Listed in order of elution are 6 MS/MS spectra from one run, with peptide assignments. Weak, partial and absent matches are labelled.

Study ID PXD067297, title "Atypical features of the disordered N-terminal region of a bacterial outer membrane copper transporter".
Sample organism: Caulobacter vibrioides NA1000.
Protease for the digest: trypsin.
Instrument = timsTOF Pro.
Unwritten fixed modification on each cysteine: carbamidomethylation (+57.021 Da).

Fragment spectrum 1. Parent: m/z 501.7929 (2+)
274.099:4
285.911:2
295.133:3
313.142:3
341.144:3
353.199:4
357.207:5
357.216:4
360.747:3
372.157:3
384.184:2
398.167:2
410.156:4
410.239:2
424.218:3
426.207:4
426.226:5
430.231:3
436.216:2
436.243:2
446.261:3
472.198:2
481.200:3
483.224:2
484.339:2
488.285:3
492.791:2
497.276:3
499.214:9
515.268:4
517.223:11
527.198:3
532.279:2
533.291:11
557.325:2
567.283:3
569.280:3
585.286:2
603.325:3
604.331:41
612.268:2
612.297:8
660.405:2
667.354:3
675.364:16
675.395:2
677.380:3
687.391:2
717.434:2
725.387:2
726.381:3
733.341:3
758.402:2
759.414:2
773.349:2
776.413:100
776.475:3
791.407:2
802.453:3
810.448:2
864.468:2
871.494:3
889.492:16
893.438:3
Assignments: y3-H2O+ = 357.22, y9-H2O++ = 436.24, y4+ = 446.26, precursor-H2O++ = 492.79, y5+ = 533.29, b6+ = 557.33, y6+ = 604.33, y7+ = 675.36, b8-H2O+ = 725.39, y8-H2O+ = 758.40, y8+ = 776.41, y9-H2O+ = 871.49, y9+ = 889.49
Hits:
#1 IITAASADLK 99%
Error: -4.4 ppm
Protein: YjgP/YjgQ family membrane permease (CCNA_01214, A0A0H3C6S8)
Taxon: Caulobacter vibrioides
Measured neutral mass: 1001.571 Da

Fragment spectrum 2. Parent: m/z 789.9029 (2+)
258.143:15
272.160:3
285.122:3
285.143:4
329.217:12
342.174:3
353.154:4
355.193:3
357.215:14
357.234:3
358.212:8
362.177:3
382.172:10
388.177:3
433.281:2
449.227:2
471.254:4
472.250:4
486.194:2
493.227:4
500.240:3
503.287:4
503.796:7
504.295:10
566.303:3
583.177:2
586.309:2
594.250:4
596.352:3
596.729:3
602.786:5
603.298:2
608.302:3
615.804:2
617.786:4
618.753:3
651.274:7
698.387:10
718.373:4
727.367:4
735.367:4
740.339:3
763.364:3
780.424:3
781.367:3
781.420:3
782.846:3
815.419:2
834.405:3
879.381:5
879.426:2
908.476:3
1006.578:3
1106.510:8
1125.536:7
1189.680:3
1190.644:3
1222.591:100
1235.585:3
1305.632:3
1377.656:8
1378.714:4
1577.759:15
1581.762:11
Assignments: no assignments
Hits: no reliable match
Measured neutral mass: 1577.791 Da

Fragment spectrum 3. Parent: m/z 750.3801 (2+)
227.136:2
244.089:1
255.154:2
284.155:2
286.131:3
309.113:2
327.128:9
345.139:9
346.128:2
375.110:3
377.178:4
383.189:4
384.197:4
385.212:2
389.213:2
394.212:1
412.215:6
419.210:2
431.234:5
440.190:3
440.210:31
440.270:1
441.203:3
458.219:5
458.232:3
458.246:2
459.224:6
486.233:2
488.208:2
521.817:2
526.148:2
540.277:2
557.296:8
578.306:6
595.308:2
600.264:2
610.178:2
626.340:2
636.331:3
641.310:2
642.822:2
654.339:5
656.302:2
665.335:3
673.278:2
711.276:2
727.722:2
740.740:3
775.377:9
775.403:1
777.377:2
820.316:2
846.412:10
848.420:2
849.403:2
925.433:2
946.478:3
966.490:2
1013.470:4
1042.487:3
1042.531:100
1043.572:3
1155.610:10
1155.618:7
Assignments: b3+ = 244.09, b4-H2O+ = 327.13, b4+ = 345.14, int PGVE = 383.19, y3-H2O+ = 385.21, b5-H2O+ = 440.21, b5+ = 458.22, int PVASM = 486.23, y5-NH3+ = 540.28, y5+ = 557.30, y11++ = 578.31, b7-H2O+ = 636.33, b7+ = 654.34, y7+ = 775.38, y8+ = 846.41, b10-H2O+ = 925.43, y10+ = 1042.53, y11+ = 1155.62
Hits:
#1 GEGTIPVASMPGVER 90%
Error: +0.4 ppm
Protein: Delta-aminolevulinic acid dehydratase (CCNA_01409, A0A0H3C809)
Taxon: Caulobacter vibrioides
Measured neutral mass: 1498.746 Da

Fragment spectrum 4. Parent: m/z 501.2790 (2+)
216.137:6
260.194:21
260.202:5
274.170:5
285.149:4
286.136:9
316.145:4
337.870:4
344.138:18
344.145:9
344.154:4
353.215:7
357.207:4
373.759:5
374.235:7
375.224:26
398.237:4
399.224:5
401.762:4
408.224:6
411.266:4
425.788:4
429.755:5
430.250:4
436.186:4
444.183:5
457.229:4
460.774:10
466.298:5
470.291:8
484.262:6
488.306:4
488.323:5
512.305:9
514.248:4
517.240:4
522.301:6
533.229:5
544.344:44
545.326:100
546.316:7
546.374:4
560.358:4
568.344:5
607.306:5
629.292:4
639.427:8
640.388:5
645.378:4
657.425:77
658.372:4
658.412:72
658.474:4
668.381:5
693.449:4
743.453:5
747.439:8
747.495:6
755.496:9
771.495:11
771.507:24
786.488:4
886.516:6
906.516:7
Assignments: y2+ = 260.19, int GIN[+0.9840] = 286.14, a3+ = 316.15, b3+ = 344.15, y3+ = 375.22, int DLLG = 399.22, b4+ = 457.23, y4+ = 488.31, b5+ = 514.25, y5+ = 545.33, y6+ = 658.41, y7+ = 771.50, y8+ = 886.52
Hits:
#1 DDLLGIN[+0.9840]LK 98%
Error: -0.6 ppm
Protein: Malate dehydrogenase (mdh, B8GVT2)
Taxon: Caulobacter vibrioides
Measured neutral mass: 1000.543 Da

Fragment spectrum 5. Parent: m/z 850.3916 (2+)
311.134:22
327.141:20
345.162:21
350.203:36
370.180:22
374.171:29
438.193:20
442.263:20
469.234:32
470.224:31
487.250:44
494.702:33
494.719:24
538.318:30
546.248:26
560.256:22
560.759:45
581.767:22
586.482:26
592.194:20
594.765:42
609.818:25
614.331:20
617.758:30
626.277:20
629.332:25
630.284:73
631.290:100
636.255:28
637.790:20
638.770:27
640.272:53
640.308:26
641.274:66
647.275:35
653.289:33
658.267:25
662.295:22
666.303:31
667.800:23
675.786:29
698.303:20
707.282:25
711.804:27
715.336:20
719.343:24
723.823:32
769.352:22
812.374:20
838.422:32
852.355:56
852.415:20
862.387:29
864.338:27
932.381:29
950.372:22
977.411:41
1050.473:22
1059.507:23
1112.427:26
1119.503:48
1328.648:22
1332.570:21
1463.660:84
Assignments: y3+ = 350.20, b4+ = 374.17, b5-H2O+ = 469.23, b5-NH3+ = 470.22, b5+ = 487.25, b6+ = 647.28, y8+ = 838.42, b8+ = 862.39, b9-NH3+ = 932.38, b11+ = 1119.50, b13-H2O+ = 1332.57, b14+ = 1463.66
Hits:
#1 ATSNICTNSGLCALAF 85%
Error: -1.1 ppm
Protein: Probable glycine dehydrogenase (decarboxylating) subunit 1 (gcvPA, B8H4V4)
Taxon: Caulobacter vibrioides
Measured neutral mass: 1698.769 Da

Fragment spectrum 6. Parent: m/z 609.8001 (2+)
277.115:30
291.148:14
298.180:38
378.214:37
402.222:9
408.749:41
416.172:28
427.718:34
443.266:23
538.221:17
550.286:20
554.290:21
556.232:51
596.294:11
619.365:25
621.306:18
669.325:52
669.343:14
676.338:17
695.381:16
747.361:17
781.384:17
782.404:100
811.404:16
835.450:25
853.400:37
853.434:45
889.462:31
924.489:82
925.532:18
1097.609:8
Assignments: y2-H2O+ = 277.12, b7-H2O+ = 538.22, y5+ = 550.29, b7+ = 556.23, b8+ = 669.33, b9+ = 782.40, b10+ = 853.43, b11+ = 924.49
Hits:
#1 SPGDGAALLAAFE 85%
Error: -5.9 ppm
Protein: Bifunctional protein HldE (hldE, Q9A2C5)
Taxon: Caulobacter vibrioides
Measured neutral mass: 1217.586 Da